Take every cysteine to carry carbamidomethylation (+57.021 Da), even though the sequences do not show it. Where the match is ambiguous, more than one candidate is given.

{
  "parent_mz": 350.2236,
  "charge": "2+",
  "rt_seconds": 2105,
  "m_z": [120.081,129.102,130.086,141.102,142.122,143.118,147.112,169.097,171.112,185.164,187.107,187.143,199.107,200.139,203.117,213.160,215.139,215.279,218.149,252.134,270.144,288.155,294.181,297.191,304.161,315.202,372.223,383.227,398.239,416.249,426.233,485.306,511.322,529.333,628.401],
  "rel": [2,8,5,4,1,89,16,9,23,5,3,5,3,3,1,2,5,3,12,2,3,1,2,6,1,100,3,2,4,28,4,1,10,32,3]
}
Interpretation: AVITPAK, confident, 99%
Mods: none | Monoisotopic mass: 698.4327 Da | Error: -0.0 ppm | Share of listed intensity explained: 94% | Backbone bonds with an ion: 6 of 6 | From protein: Large ribosomal subunit protein uL5 (rplE, B9L6M1) | Precursor neutral mass: 698.433 Da | Order not fixed by the main ion series: none
Fragment assignments: 315.202 (y3), 143.118 (a2), 529.333 (y5), 416.249 (y4), 171.112 (b2), 147.112 (y1), 218.149 (y2), 511.322 (y5-H2O), 169.097 (internal-PA), 129.102 (y1-H2O), 297.191 (y3-H2O), 215.139 (internal-IT), 130.086 (y1-NH3), 187.143 (internal-IT-CO), 185.164 (internal-VI-CO), 141.102 (internal-PA-CO), 398.239 (y4-H2O), 270.144 (internal-TPA), 199.107 (internal-TP), 200.139 (y2-H2O), 628.401 (y6), 383.227 (internal-ITPA), 213.160 (internal-VI), 252.134 (internal-TPA-H2O)

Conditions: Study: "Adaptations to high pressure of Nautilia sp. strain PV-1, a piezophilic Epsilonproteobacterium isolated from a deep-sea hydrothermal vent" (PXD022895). Organism: Nautilia sp. PV-1. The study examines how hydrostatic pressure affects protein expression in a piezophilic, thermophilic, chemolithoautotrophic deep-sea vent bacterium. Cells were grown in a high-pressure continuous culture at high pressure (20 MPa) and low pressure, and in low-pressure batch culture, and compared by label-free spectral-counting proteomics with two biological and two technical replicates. Experimental condition: strain: PV-1; material: cells; genome: NZ_CP026530. Proteins were cut into peptides with trypsin. Source instrument: Q Exactive HF.